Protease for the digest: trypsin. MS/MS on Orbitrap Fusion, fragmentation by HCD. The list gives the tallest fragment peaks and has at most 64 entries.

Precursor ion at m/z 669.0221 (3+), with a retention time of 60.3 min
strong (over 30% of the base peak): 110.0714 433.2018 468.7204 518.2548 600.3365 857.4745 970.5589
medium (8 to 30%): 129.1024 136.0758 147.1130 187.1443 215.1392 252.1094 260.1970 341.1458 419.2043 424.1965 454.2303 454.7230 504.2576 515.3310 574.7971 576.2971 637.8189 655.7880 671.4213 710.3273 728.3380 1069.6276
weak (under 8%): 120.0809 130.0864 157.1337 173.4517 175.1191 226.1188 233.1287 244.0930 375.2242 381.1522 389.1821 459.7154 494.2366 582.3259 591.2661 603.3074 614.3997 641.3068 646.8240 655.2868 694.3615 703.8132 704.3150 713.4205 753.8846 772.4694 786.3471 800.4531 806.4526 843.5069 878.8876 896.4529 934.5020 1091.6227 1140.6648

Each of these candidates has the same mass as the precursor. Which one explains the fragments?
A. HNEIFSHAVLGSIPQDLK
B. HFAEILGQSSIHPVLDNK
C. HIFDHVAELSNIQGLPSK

Best fit: A

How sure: 99%
Fragment assignments:
mz,ion
147.1130,y1
260.1970,y2
375.2242,y3
600.3365,y5
713.4205,y6
800.4531,y7
857.4745,y8
970.5589,y9
1069.6276,y10
1140.6648,y11
934.5020,y17(2+)
252.1094,b2
381.1522,b3
494.2366,b4
641.3068,b5
728.3380,b6
433.2018,b7(2+)
468.7204,b8(2+)
518.2548,b9(2+)
574.7971,b10(2+)
603.3074,b11(2+)
646.8240,b12(2+)
129.1024,y1-H2O
130.0864,y1-NH3
582.3259,y5-H2O
710.3273,b6-H2O
424.1965,b7-H2O(2+)
459.7154,b8-H2O(2+)
637.8189,b12-H2O(2+)
694.3615,b13-H2O(2+)
226.1188,internal-PQ
244.0930,internal-NE
341.1458,internal-PQD
454.2303,internal-IPQD
110.0714,immonium H
120.0809,immonium F
Further peaks fit a co-eluting peptide: MESHNHPSFIEPYQGAATGVGGILR, 4+, precursor 667.83. Ions: y1 175.1191, y5 515.3310, y6 614.3997, y7 671.4213, y8 772.4694, y9 843.5069